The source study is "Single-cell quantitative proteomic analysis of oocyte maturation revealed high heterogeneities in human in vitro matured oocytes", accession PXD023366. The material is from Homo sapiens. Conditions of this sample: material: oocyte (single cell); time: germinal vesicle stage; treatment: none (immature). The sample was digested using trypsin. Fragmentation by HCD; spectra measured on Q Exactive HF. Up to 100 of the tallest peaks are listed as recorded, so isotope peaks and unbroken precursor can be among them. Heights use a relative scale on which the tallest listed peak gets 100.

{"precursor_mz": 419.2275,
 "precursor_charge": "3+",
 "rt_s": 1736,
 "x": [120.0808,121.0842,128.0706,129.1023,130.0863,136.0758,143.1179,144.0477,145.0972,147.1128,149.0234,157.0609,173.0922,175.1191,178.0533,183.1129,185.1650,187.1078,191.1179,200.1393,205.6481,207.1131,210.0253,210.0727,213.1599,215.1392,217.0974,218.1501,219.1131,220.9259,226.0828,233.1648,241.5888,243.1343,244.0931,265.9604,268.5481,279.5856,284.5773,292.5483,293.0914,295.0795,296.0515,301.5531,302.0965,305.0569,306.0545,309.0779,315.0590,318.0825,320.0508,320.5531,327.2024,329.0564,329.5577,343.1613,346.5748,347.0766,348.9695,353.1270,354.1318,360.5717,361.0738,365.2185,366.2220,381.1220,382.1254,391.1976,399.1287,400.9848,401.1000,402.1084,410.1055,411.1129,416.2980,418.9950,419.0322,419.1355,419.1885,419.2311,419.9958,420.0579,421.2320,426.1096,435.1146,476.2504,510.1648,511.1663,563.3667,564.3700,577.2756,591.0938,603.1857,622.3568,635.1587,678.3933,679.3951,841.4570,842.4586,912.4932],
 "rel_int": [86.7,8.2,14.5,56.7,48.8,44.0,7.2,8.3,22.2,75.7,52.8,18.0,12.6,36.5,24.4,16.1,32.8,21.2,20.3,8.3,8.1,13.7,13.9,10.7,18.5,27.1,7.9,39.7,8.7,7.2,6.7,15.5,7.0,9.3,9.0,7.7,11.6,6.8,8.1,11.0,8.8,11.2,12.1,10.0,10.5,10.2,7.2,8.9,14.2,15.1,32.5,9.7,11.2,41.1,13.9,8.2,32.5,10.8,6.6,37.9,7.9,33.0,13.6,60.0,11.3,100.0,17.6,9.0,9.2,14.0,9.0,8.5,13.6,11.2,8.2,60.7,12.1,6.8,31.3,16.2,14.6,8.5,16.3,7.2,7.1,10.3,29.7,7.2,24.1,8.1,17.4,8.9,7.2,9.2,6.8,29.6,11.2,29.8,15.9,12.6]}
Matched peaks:
120.0808  imm. F
136.0758  imm. Y
175.1191  y1
841.4570  y6
678.3933  y5
215.1392  a2
563.3667  y4
421.2320  y6(2+)
419.2311  prec(3+)
842.4586  y6+i
912.4932  y7
679.3951  y5+i
243.1343  b2
200.1393  y3-NH3(2+)
416.2980  y3
121.0842  imm. F+i
564.3700  y4+i
Assignment: IETAYDFIKR, probability 99%
Formula: C58H90N14O17
Calculated monoisotopic mass: 1254.6608 Da
Precursor mass error: -0.1 ppm
Explained intensity: 21%
Bond coverage: 7 of 9
From protein: Piwi-like protein 3 (PIWIL3, Q7Z3Z3)
Protein's organism: Homo sapiens
Neutral mass: 1254.661 Da